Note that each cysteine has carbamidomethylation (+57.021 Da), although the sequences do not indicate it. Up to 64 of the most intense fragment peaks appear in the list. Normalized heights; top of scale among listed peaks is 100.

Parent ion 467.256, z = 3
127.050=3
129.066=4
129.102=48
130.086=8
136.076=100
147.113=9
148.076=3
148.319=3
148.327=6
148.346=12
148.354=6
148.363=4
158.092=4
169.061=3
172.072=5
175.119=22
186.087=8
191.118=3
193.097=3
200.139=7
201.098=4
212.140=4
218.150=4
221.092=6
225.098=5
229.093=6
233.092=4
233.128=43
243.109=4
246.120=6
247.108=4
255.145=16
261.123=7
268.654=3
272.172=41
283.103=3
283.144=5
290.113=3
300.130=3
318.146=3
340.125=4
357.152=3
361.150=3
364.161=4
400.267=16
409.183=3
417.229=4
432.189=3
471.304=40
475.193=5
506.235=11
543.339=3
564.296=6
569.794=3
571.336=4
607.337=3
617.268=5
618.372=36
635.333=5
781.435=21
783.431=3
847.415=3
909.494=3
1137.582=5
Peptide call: M[+15.9949]RIFAPN[+0.9840]HVVAK
Reliability: low
Next best: none
Precursor neutral mass: 1398.746 Da
Ions assigned: y1-H2O (129.102), y1-NH3 (130.086), y1 (147.113), y2-H2O (200.139), y2 (218.150), b3 (417.229), b4 (564.296), b5-CH4SO (571.336), a5 (607.337), b5 (635.333), b7 (847.415)

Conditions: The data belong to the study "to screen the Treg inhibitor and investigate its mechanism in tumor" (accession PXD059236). The sample was obtained from Homo sapiens. Conditions of this sample: strain: HEK293T expressing RUNX1-Clu-Myc; genotype: overexpression of RUNX1-Clu-Myc; treatment: MG132 then Lanatoside C; dose: MG132 5 µM; time: MG132 1 h, then Lanatoside C 6 h. The digesting enzyme was trypsin. Spectra were recorded on Orbitrap Fusion Lumos using HCD fragmentation.